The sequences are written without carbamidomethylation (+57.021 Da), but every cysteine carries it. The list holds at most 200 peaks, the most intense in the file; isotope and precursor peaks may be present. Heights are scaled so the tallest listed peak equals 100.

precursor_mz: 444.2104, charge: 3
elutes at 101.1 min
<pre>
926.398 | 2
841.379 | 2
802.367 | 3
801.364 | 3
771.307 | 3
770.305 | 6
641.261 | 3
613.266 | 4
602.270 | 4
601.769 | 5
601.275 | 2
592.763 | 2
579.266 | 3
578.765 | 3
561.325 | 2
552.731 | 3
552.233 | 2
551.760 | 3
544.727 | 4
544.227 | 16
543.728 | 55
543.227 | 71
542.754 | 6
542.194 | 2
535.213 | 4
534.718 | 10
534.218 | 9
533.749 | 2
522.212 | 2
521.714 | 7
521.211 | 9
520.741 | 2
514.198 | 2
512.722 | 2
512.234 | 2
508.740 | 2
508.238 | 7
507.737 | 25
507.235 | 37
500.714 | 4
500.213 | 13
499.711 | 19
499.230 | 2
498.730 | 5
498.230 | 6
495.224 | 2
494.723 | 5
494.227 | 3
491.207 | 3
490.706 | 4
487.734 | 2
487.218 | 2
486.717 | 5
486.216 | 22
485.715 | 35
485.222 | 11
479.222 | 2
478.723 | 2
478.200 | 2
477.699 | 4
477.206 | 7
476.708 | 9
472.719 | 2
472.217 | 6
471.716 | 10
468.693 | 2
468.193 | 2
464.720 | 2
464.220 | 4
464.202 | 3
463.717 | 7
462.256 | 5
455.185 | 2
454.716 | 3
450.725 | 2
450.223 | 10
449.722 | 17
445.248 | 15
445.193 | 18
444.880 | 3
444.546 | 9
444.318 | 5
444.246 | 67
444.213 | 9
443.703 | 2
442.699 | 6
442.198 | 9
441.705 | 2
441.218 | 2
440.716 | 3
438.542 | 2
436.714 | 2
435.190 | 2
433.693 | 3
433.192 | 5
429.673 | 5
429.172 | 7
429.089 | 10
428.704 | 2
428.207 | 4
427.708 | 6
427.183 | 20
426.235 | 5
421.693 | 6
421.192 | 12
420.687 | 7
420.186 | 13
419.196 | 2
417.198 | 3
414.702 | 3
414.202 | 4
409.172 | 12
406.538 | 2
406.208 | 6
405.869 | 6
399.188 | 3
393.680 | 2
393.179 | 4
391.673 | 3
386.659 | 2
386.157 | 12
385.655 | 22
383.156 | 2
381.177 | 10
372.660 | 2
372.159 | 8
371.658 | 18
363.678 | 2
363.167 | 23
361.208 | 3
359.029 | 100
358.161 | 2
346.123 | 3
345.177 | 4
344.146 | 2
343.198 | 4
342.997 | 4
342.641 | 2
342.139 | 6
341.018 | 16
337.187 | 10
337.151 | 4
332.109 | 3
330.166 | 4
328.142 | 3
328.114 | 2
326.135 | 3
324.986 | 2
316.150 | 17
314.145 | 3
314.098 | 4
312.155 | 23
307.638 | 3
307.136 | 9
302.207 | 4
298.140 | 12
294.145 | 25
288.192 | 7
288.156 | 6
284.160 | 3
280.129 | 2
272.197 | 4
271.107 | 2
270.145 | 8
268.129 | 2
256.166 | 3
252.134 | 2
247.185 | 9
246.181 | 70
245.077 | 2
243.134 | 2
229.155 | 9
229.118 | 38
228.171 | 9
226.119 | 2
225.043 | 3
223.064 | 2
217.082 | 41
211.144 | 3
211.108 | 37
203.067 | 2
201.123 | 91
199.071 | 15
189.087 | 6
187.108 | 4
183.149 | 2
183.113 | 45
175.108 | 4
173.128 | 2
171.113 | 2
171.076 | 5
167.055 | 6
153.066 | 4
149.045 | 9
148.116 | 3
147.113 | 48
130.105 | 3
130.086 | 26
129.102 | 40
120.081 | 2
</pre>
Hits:
* DLQFVEVTDVK with a calcium ion in place of two protons (+37.947 Da) (unlocalised)	high
Source protein: Fibronectin (FN1, P02751); Residues: 912-922; Protein's organism: Homo sapiens; Measured neutral mass: 1329.609 Da
Assignments: 120.081 (Imm-F), 129.102 (y1-H2O), 130.086 (y1-NH3), 130.105 (y1-H2O isotope), 147.113 (y1), 148.116 (y1 isotope), 201.123 (a2), 211.108 (b2-H2O), 228.171 (y2-H2O), 229.118 (b2), 229.155 (y2-NH3), 246.181 (y2), 247.185 (y2 isotope), 298.140 (VTD-H2O internal), 316.150 (VTD internal), 343.198 (y3-H2O), 361.208 (y3), 405.869 (y10+++), 406.208 (y10+++ isotope), 444.213 (p+++), 444.246 (y4-H2O), 444.546 (p+++ isotope), 444.880 (p+++ 2nd isotope), 462.256 (y4), 478.723 (y8-H2O++), 479.222 (y8-H2O++ isotope), 487.734 (y8++), 542.194 (QFVE(+37.95) internal), 542.754 (y9-H2O++), 551.760 (y9++), 561.325 (y5), 770.305 (b6), 771.307 (b6 isotope)

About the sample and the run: The sample derives from Homo sapiens. Sample details: material: intervertebral disc; extract: 4M guanidine hydrochloride extract, tryptic peptides; fraction: high pH reversed-phase fraction 2. Proteolytic enzyme: trypsin. Instrument = Orbitrap Fusion Lumos; fragmentation = HCD.